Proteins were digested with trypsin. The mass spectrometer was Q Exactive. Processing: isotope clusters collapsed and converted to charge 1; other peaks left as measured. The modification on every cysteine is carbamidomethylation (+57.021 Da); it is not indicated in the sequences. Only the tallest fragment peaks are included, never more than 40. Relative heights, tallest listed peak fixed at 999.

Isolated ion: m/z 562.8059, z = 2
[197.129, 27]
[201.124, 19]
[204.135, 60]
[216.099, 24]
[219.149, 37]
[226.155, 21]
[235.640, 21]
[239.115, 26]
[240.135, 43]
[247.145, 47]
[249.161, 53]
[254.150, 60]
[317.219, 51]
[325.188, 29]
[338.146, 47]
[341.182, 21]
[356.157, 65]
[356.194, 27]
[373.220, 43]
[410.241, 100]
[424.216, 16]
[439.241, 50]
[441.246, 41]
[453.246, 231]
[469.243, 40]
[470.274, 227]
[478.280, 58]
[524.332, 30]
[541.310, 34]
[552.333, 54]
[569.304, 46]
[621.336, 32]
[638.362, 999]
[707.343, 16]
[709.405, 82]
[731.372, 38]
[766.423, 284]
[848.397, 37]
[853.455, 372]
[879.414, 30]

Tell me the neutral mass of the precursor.
1123.597 Da, from (m/z − 1.00728) × 2.

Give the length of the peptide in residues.
Residues: 12.

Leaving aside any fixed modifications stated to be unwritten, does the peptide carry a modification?
No modifications to list.

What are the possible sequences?
GTLSGAPAPPTR
Est. probability: 99%
Could also be: none in contention

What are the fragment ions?
373.220 is y3 +PTR, 470.274 is y4 +P, 541.310 is y5 +A, 638.362 is y6 +P, 709.405 is y7 +A, 766.423 is y8 +G, 853.455 is y9 +S, 356.194 is y3-NH3, 453.246 is y4-NH3, 621.336 is y6-NH3, 254.150 is b3-H2O, 341.182 is b4-H2O, 469.243 is b6-H2O, 201.124 is internal-LS, 216.099 is internal-SGA, 240.135 is internal-APA

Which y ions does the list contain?
y3, y4, y5, y6, y7, y8 and y9.

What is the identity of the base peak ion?
m/z 638.362 is assigned as y6, that is, the last 6 residues (PAPPTR), charge 1+.

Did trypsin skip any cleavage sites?
No, none.